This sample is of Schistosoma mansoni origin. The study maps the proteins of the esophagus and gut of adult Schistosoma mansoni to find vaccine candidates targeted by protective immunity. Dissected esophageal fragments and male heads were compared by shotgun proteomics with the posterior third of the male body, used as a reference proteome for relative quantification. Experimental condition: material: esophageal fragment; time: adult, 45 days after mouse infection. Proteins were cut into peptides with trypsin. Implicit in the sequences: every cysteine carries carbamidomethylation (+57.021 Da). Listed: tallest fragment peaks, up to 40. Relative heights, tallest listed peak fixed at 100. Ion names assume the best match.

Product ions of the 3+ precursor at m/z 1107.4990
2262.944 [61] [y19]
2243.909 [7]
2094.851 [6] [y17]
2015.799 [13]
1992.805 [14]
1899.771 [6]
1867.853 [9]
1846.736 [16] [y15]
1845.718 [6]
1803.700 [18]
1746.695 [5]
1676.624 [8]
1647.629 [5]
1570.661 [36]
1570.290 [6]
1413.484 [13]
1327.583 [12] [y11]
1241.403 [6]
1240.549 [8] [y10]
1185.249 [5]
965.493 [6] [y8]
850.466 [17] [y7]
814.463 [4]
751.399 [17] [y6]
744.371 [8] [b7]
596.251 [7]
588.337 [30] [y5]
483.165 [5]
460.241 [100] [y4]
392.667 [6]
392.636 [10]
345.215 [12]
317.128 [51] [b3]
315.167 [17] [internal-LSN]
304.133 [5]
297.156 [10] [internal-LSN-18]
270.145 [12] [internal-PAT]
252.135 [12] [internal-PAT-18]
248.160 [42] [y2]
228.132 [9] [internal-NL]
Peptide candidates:
  GCVLSNLNSLPATFTCEESCDDVYKPDTK [90%]
PTMs: only the fixed ones
Elemental formula: C139H218N36O52S3
Calculated monoisotopic mass: 3319.4683 Da
Precursor mass error: +2.1 ppm
Bonds covered: 13 of 28
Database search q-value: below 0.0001
Source protein: Transmembrane protein (G4M062)
Observed mass: 3319.475 Da
Residues the ladder does not order: G1-V3, L4-L7, N8-L10, P11-A12, T13-F14, T15-E18, C20-D21, P26-D27, T28-K29